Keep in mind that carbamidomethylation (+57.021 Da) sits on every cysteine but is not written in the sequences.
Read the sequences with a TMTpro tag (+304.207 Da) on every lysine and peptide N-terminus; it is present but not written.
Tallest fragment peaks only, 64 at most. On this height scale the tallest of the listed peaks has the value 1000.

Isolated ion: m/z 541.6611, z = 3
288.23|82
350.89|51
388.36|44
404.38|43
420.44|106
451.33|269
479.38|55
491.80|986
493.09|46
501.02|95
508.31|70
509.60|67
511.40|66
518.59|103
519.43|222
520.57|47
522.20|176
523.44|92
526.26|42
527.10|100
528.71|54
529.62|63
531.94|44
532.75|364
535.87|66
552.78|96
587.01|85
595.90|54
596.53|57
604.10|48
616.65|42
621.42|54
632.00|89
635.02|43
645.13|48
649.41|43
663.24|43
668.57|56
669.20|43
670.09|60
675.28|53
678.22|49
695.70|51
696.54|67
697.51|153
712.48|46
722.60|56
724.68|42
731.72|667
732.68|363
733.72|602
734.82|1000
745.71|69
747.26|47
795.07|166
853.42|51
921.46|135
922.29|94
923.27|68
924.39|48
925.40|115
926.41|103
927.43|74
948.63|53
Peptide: VDRPETAVK
How sure: 90%
Alternatives: none
Mods: only the fixed ones
Formula: C59[13C]14H125N15[15N]4O21
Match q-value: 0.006
Species: Mus musculus
Residues whose order the peaks leave open: P4-E5, A7-V8
Matched peaks:
  404.38 b1
  451.33 y1
  519.43 b2
  520.57 b2 isotope
  552.78 y7(2+)
  587.01 b8(2+)
  621.42 y3
  675.28 b3
  722.60 y4
  948.63 y6

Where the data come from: The origin of the sample is Mus musculus. Conditions of this sample: material: liver; mixed channels: liver from 8 mouse strains (129S1/SvImJ, A/J, C57BL/6J, CAST/EiJ, NOD/ShiLtJ, NZO/HlLtJ, PWK/PhJ, WSB/EiJ). Proteins were proteolysed with trypsin. MS instrument: Orbitrap Eclipse | fragmentation: CID. Expect fragment mass errors of up to 0.5 m/z.